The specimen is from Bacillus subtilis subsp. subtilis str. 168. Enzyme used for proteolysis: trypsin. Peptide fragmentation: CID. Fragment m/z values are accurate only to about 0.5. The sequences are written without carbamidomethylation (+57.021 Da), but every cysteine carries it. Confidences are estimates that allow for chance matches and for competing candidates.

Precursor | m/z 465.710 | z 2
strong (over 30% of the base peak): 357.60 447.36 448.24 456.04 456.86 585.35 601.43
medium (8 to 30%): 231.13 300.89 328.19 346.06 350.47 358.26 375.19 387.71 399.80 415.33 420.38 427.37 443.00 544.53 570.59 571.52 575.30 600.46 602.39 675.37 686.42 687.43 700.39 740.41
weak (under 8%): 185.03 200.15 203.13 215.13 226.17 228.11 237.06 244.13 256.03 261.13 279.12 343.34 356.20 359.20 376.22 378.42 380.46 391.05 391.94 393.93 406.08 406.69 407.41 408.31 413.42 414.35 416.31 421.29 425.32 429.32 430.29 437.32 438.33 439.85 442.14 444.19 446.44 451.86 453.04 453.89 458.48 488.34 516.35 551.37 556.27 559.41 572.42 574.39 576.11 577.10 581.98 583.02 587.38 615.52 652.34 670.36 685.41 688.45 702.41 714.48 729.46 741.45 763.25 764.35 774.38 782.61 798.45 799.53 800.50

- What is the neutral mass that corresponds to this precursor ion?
  From (m/z − 1.00728) × 2 we get 929.405 Da.

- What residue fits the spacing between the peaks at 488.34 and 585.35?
  Measured gap 97.01 versus residue mass 97.05: a match to proline (P).

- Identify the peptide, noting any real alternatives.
  DDDPLNNK, 0.99

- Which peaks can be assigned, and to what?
  203.13 [a2]; 231.13 [b2]; 261.13 [y2]; 346.06 [b3]; 358.26 [y3-NH3]; 375.19 [y3]; 488.34 [y4]; 556.27 [b5]; 585.35 [y5]; 670.36 [b6]; 700.39 [y6]

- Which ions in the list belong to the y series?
  y2, y3, y4, y5 and y6.